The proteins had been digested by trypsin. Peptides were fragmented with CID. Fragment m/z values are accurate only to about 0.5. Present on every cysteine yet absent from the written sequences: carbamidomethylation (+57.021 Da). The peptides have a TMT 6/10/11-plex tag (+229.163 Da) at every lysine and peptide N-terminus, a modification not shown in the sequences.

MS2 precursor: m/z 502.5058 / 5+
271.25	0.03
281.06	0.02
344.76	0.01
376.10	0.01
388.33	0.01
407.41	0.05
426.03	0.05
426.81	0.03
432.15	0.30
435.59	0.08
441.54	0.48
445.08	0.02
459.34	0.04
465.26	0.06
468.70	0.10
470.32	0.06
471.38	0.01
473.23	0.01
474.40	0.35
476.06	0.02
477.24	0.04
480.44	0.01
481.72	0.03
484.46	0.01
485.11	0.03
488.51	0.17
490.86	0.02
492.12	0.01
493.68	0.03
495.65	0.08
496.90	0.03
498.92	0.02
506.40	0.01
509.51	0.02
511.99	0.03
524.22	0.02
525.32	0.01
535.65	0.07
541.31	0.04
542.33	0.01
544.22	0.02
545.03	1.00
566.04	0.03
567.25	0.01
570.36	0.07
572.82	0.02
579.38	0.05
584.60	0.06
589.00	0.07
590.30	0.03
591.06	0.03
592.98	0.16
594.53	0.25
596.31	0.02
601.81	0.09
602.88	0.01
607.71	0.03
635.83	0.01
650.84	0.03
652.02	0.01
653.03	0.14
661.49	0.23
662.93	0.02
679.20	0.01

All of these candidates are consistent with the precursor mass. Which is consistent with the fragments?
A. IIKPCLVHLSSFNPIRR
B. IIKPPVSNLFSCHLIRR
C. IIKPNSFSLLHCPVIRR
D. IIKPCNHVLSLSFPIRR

D fits best.

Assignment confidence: secure
Ions assigned: 474.40 (b8³⁺) | 488.51 (y8²⁺) | 541.31 (y4) | 542.33 (y4 isotope) | 545.03 (y9²⁺) | 592.98 (b6²⁺) | 594.53 (y10²⁺) | 661.49 (b7²⁺)